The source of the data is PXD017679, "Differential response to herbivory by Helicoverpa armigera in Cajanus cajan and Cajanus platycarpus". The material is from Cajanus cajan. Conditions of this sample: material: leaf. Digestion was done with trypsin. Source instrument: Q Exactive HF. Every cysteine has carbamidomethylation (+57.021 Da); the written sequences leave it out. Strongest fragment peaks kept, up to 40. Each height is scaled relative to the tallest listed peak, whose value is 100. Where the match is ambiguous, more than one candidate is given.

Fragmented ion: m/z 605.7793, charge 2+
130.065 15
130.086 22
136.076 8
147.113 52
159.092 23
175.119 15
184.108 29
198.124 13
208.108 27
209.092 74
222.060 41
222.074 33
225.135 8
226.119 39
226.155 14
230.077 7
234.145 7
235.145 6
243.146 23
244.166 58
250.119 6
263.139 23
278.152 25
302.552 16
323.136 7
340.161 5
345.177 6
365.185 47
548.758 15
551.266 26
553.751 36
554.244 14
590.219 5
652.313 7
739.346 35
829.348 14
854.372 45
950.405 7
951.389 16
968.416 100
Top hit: NKNDSTWSMK (prob. 0.99)
Calculated mass: 1209.5448 Da; Bonds covered: 9 of 9; Neutral mass: 1209.544 Da
Assignments: [(968.416, "y8"), (147.113, "y1"), (365.185, "y3"), (854.372, "y7"), (226.119, "b2-NH3"), (739.346, "y6"), (551.266, "y4"), (278.152, "y2"), (159.092, "W immonium"), (243.146, "b2"), (130.086, "y1-NH3"), (951.389, "y8-NH3"), (548.758, "y9^2"), (829.348, "b7-NH3"), (225.135, "b2-H2O"), (230.077, "internal ND"), (652.313, "y5"), (950.405, "y8-H2O"), (340.161, "b3-NH3")]